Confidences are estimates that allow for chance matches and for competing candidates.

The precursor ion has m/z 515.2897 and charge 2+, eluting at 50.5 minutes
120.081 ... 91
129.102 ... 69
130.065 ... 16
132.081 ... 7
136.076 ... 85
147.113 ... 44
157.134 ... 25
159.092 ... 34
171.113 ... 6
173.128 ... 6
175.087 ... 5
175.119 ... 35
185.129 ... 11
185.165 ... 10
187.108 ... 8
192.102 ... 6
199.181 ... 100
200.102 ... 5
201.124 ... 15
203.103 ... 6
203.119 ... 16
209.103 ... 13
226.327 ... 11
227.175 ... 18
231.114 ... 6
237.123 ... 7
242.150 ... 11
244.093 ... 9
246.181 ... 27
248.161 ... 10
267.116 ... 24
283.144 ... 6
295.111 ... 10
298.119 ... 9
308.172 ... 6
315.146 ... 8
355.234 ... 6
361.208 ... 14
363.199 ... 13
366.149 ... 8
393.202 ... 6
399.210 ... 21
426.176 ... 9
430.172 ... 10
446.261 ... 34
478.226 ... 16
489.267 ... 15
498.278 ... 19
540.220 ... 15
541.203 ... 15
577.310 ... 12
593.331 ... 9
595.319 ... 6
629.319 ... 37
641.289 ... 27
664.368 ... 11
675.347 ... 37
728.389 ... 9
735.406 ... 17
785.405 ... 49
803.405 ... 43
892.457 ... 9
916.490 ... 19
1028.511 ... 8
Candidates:
#1 IIQWQDVK	99%
Modifications: none
Elemental formula: C48H76N12O13
Theoretical neutral mass: 1028.5655 Da
Explained intensity: 35%
Cleavages seen: 7 of 7
Organism: Rattus norvegicus
Peak assignments:
  129.102 y1-H2O
  147.113 y1
  159.092 imm W
  199.181 a2
  227.175 b2
  246.181 y2
  355.234 b3
  361.208 y3
  393.202 y6-H2O(2+)
  430.172 internal-WQD
  489.267 y4
  675.347 y5
  803.405 y6
  916.490 y7
Looks chimeric with: M[Oxidation]FAAFPTTK, 2+, precursor 515.25. Ions: y2 248.161, b2 295.111, b3 366.149, y4 446.261, y5 593.331, y6 664.368, y7 735.406

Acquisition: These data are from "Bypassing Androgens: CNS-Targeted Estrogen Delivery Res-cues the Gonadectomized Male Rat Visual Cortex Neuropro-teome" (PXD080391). Species of origin: Rattus norvegicus. Sample details: strain: Brown Norway; material: visual cortex; treatment: orchiectomy. The proteins had been digested by trypsin. Instrument for these spectra: Orbitrap Exploris 480.